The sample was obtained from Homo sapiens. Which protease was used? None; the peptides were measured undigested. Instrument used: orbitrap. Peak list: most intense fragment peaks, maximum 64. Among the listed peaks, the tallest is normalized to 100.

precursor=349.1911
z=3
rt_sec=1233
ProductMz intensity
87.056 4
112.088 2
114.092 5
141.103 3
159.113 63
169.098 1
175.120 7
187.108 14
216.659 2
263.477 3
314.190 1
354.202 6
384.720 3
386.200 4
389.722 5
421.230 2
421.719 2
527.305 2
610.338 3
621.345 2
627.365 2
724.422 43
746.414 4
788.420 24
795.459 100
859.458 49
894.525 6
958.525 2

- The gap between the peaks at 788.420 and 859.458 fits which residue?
  The residue mass of alanine (A) is 71.037, which matches the gap of 71.038.

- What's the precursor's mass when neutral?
  The calculation (m/z − 1.00728) × 3 returns 1044.551 Da.

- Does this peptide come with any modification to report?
  Yes. Modification list: oxidation on M5.

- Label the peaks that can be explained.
  N immonium 87.056; R-NH3 immonium 112.088; a2 159.113; b2-H2O 169.098; y1 175.120; b2 187.108; y6^3 263.477; y6-NH3^2 386.200; y7-NH3^2 421.719; y4-NH3 527.305; y6-CH4SO 724.422; y6 788.420; y7-CH4SO 795.459; y7 859.458; y8-CH4SO 894.525; y8 958.525

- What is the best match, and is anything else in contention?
  * SVAPM(+15.99)NVRR [confident]